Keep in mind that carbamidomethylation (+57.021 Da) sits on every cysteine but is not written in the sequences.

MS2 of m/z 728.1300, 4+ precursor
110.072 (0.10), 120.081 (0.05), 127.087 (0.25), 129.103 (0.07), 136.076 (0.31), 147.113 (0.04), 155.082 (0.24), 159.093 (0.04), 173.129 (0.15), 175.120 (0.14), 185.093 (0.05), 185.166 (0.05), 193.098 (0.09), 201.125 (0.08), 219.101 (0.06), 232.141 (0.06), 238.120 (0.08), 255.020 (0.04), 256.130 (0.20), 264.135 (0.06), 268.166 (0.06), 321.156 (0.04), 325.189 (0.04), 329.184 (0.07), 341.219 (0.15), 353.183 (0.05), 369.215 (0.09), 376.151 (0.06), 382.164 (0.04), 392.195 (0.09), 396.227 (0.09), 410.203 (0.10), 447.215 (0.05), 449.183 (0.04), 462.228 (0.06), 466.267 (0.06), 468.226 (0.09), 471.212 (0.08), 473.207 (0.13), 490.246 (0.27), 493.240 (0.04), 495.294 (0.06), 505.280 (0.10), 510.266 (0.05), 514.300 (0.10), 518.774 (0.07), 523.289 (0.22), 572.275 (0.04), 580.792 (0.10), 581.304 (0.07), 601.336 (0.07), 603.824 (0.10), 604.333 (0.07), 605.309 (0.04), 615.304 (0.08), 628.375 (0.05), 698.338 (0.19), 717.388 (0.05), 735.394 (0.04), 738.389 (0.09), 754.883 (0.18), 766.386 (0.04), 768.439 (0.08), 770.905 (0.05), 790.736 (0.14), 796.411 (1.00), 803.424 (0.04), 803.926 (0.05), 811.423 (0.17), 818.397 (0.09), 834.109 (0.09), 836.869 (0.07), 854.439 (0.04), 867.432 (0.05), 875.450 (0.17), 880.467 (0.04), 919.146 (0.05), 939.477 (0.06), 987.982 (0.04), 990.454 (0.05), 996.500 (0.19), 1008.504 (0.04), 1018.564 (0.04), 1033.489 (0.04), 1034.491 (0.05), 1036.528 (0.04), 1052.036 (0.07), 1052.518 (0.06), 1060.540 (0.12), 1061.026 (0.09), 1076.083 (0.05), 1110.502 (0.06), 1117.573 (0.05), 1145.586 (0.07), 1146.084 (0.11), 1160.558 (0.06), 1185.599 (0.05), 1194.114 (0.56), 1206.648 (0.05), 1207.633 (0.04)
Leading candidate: GPPSAIPGLQNQQLLGERGEEHSPLER - 0.99
Formula: C124H201N39O42
Mass error: +4.0 ppm
Observed mass: 2908.491 Da
Order not shown by the fragments: G1-P2, P3-A5, G8-L9, G16-E17, R18-E20, P24-E26
Identified fragments: 796.411 (y21+++) | 1194.114 (y21++) | 127.087 (a2) | 155.082 (b2) | 523.289 (b6) | 256.130 (internal-PSA) | 698.338 (y12++) | 996.500 (y17++) | 754.883 (y13++) | 811.423 (y14++) | 875.450 (y15++) | 175.120 (y1) | 1060.540 (y18++) | 1146.084 (b22-H2O++) | 410.203 (b5) | 514.300 (y4) | 505.280 (b6-H2O) | 110.072 (imm(H)) | 738.389 (y6) | 834.109 (y22+++) | 396.227 (internal-PGLQ) | 392.195 (b5-H2O) | 369.215 (internal-PSAI) | 238.120 (internal-PSA-H2O) | 1145.586 (y20++) | 601.336 (y5) | 939.477 (y16++) | 268.166 (internal-IPG) | 495.294 (a6) | 466.267 (internal-PPSAI) | 510.266 (internal-PGLQN) | 867.432 (y7) | 919.146 (y25+++) | 1185.599 (y21-NH3++) | 185.093 (internal-PS) | 353.183 (internal-PPSA) | 987.982 (y17-NH3++) | 605.309 (y10++) | 321.156 (b4-H2O)

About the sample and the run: Source organism: Homo sapiens. Spectra were acquired by HCD fragmentation.